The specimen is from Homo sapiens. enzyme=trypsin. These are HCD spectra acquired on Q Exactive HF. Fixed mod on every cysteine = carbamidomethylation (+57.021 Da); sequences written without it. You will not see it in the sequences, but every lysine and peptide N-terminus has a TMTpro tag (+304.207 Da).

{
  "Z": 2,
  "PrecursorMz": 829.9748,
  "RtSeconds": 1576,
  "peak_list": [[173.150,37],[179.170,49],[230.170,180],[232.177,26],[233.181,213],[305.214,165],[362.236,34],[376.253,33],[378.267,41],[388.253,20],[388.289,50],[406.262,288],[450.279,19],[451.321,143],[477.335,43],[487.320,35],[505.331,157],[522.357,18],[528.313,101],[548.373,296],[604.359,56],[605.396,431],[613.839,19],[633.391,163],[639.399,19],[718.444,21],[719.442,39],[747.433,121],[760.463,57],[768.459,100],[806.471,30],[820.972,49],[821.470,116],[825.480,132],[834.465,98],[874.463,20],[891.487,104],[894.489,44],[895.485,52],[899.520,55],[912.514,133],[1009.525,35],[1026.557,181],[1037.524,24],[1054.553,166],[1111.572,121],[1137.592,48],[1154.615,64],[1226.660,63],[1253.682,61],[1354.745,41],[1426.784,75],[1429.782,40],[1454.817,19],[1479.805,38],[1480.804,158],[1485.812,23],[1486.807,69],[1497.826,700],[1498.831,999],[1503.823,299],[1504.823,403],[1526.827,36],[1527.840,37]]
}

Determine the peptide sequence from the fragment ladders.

Precursor m/z 829.9748 at 2+ works out to 1657.935 Da neutral mass.

Beginning at water plus a proton (19.018), read the y ions from the C-terminus:
y1 451.321: +432.303 = K(+304.21)
y2 548.373: +97.052 = P
y3 605.396: +57.023 = G
y4 768.459: +163.063 = Y
y5 825.480: +57.021 = G
y6 912.514: +87.034 = S
y7 1026.557: +114.043 = N
y8 1154.615: +128.058 = Q
y9 1253.682: +99.067 = V
Difference between MH+ and the last y ion: 405.26 = T with the terminal +304.21

From the N-terminus, the b series, with one proton (1.007) as its origin:
b1 406.262: +405.255 = T with the terminal +304.21
b2 505.331: +99.069 = V
b3 633.391: +128.060 = Q
b4 747.433: +114.042 = N
b5 834.465: +87.032 = S
b6 891.487: +57.022 = G
b7 1054.553: +163.066 = Y
b8 1111.572: +57.019 = G
Delta (MH+ - H2O - last b): 529.36 = tentatively K(+304.21) + P, order unknown

Sequence matched: TVQNSGYGPK (theoretical mass 1657.928 Da).

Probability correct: 0.99
Labelled peaks: 605.40 is y3, 548.37 is y2, 406.26 is b1, 1026.56 is y7, 1054.55 is b7, 305.21 is whole tag, 633.39 is b3, 505.33 is b2, 451.32 is y1, 912.51 is y6, 825.48 is y5, 747.43 is b4, 1111.57 is b8, 891.49 is b6, 768.46 is y4, 834.47 is b5, 1154.62 is y8, 1253.68 is y9, 895.49 is y6-NH3, 820.97 is precursor-H2O 2+, 1137.59 is y8-NH3, 477.34 is a2, 378.27 is a1, 719.44 is a4, 487.32 is b2-H2O, 1009.53 is y7-NH3, 806.47 is a5, 1037.52 is b7-NH3, 874.46 is b6-NH3